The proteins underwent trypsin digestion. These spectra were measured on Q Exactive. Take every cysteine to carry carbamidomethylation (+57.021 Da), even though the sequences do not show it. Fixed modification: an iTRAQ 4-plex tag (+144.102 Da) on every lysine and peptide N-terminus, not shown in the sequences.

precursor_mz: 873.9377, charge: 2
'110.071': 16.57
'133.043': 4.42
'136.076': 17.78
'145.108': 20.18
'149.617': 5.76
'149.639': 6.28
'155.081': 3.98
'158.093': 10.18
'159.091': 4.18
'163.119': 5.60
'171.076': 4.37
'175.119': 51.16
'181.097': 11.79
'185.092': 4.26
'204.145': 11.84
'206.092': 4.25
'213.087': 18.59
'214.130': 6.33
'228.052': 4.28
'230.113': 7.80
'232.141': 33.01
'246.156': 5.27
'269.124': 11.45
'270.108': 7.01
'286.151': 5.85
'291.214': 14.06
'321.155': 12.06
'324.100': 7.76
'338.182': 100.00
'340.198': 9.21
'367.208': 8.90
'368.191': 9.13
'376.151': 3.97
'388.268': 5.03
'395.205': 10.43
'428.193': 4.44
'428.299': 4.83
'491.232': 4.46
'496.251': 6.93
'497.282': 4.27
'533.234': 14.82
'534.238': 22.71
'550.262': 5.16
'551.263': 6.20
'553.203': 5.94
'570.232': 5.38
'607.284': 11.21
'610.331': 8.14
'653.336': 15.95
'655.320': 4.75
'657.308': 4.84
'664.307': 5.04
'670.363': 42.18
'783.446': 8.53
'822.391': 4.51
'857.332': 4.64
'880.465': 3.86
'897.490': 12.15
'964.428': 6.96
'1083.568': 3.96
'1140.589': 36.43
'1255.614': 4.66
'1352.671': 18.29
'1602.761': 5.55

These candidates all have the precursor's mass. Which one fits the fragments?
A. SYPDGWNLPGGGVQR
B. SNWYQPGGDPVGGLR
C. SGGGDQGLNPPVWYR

Final answer: A, SYPDGWNLPGGGVQR.

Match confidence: secure, 99%
Annotation: imm. Y (136.08); intact tag (145.11); PG internal (155.08); y1-NH3+ (158.09); imm. W (159.09); y1+ (175.12); PD-CO internal (185.09); a1+ (204.15); PD internal (213.09); b1+ (232.14); PGGG internal (269.12); PDG internal (270.11); y2-NH3+ (286.15); a2+ (367.21); PGGGV internal (368.19); YPD internal (376.15); b2+ (395.21); PGGGVQ internal (496.25); PDGWN internal (570.23); b4+ (607.28); y7-NH3+ (653.34); b5+ (664.31); y7+ (670.36); y8+ (783.45); y9-NH3+ (880.47); y9+ (897.49); b7+ (964.43); y10+ (1083.57); y11+ (1140.59); y12+ (1255.61); y13+ (1352.67)